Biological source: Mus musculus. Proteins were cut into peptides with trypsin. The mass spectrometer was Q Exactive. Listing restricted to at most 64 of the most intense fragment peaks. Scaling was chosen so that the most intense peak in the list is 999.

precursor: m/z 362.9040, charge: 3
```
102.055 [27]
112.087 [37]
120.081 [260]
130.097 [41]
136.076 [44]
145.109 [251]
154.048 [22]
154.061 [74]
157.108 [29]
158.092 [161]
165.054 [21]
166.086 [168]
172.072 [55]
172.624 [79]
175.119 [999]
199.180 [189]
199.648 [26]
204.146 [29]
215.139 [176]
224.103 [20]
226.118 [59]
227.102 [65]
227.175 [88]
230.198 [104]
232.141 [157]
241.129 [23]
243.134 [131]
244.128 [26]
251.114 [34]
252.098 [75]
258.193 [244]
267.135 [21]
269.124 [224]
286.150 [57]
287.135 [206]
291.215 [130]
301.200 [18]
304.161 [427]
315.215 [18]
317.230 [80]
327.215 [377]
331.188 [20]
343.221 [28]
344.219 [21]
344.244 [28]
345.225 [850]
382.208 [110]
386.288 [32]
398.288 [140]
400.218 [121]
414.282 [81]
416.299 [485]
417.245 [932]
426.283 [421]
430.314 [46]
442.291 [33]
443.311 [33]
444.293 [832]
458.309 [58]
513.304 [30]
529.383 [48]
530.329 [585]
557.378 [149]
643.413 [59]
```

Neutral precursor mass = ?
First m/z − 1.00728, then × 3: 1085.690 Da.

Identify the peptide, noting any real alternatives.
(itraq4)-LSVLLLER
Match confidence: 99%
Alternatives: none

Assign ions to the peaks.
- E immonium, 102.055
- R-NH3 immonium, 112.087
- cleaved tag, 145.109
- y1-H2O, 157.108
- y1-NH3, 158.092
- y1, 175.119
- int. LL-CO, 199.180
- int. LE-CO, 215.139
- int. LL, 227.175
- a1, 230.198
- int. LE, 243.134
- b1, 258.193
- y2-H2O, 286.150
- y2-NH3, 287.135
- y2, 304.161
- a2, 317.230
- b2-H2O, 327.215
- b2, 345.225
- y3-NH3, 400.218
- a3, 416.299
- y3, 417.245
- b3-H2O, 426.283
- b3, 444.293
- y4-NH3, 513.304
- a4, 529.383
- y4, 530.329
- b4, 557.378
- y5, 643.413